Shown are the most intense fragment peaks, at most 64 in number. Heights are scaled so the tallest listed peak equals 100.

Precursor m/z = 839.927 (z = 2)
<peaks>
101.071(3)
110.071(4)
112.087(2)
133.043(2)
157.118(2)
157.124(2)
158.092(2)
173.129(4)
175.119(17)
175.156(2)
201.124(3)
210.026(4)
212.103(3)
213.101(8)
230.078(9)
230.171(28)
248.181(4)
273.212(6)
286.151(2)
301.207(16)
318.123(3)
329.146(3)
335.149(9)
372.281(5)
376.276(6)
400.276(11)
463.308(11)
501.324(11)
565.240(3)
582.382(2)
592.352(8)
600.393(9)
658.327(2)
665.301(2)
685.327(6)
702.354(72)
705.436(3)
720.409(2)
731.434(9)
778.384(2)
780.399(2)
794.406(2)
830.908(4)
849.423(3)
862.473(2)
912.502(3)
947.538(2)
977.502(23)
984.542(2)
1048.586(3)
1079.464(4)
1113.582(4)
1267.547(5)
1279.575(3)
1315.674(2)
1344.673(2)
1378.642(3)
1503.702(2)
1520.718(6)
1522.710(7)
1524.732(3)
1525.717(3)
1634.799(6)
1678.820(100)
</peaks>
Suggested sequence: [+229.1629]-AVTVMMDPNSTQR
How sure: 0.99
Calculated monoisotopic mass: 1677.8381 Da
Explained intensity: 50%
Protein match: Exportin-5 (XPO5, Q9HAV4)
Position in protein: 16-28
Protein's organism: Homo sapiens
Precursor neutral mass: 1677.839 Da
Peak labels:
| m/z | ion |
|---|---|
| 101.071 | imm. Q |
| 112.087 | imm. R-NH3 |
| 158.092 | y1-NH3 |
| 173.129 | internal VT-CO |
| 175.119 | y1 |
| 201.124 | internal VT |
| 212.103 | internal PN |
| 230.171 | tag ion |
| 273.212 | a1 |
| 286.151 | y2-NH3 |
| 301.207 | b1 |
| 372.281 | a2 |
| 400.276 | b2 |
| 501.324 | b3 |
| 582.382 | b4-H2O |
| 600.393 | b4 |
| 685.327 | y6-NH3 |
| 702.354 | y6 |
| 731.434 | b5 |
| 862.473 | b6 |
| 977.502 | b7 |
| 1079.464 | y9 |
| 1279.575 | y11 |
| 1378.642 | y12 |

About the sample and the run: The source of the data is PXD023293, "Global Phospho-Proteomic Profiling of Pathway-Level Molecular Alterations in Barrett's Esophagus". Derived from Homo sapiens. Peptides were produced with trypsin as the protease. Acquisition was done on Q Exactive HF-X. Fragment m/z values are singly charged equivalents where a charge could be assigned, and as recorded otherwise.